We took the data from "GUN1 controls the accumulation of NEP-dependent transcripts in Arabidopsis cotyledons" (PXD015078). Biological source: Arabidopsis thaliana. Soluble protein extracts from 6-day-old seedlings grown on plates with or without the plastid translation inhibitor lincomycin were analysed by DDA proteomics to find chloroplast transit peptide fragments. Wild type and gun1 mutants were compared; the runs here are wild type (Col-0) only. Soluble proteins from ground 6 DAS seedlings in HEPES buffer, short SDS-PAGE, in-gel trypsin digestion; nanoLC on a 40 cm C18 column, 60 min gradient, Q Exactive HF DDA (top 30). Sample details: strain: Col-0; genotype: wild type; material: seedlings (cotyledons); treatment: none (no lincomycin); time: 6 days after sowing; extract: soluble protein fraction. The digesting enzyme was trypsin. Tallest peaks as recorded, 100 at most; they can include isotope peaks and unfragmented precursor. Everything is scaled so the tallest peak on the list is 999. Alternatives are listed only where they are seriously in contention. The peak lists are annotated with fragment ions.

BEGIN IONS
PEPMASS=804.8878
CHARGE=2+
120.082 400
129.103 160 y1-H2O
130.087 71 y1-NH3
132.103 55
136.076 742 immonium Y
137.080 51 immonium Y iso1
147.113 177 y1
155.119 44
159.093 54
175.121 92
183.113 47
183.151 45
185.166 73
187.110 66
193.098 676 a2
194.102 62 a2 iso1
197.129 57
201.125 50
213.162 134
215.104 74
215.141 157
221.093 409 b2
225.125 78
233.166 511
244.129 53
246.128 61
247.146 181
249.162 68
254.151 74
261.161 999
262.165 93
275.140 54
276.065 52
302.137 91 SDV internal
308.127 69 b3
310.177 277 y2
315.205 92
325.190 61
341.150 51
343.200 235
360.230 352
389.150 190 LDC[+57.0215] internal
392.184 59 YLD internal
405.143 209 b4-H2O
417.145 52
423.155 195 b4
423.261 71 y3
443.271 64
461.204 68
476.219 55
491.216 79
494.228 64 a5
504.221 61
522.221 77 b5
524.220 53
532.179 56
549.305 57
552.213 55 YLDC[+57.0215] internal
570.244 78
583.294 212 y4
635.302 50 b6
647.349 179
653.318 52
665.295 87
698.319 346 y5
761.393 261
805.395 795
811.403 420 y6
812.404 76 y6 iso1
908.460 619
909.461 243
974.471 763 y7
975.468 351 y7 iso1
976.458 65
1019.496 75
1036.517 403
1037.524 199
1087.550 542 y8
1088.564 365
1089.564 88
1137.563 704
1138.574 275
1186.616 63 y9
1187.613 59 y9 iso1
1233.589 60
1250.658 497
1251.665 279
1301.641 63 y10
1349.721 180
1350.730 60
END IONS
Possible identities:
1) GYSDVLYLDC[+57.0215]IYK (99%)
Mass error: +4.3 ppm; Backbone bonds with an ion: 11 of 12; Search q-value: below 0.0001; Observed mass: 1607.761 Da